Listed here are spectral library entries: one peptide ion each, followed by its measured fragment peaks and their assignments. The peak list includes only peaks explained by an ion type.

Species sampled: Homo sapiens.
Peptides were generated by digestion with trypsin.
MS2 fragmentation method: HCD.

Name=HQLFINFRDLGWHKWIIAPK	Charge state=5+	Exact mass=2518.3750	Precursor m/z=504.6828
(120.0814,999) [immonium F],
(244.1662,635) [y2],
(233.1656,578) [int(LF-28)],
(627.6834,517) [y15^3],
(526.2793,496) [b4],
(379.2098,422) [b3],
(110.0720,318) [immonium H],
(266.1256,314) [b2],
(665.3779,287) [y16^3],
(315.2040,265) [y3],
(361.1994,220) [b3-18],
(428.2845,165) [y4],
(129.1029,142) [y1-18],
(660.6831,127) [b15^3+i],
(226.1555,121) [y2-18],
(586.3051,119) [b9^2],
(261.1602,106) [int(LF)],
(159.0919,101) [immonium W],
(496.8065,99) [y8^2],
(249.0993,94) [b2-17],
(498.2832,82) [a4],
(660.3512,78) [b15^3],
(147.1129,78) [y1],
(855.5578,77) [y7],
(714.4023,77) [y17^3],
(698.0383,72) [b16^3],
(618.3521,59) [y10^2],
(674.9011,57) [y11^2],
(541.3682,56) [y5],
(533.2496,55) [int(NFRD)]
Match probability: 99%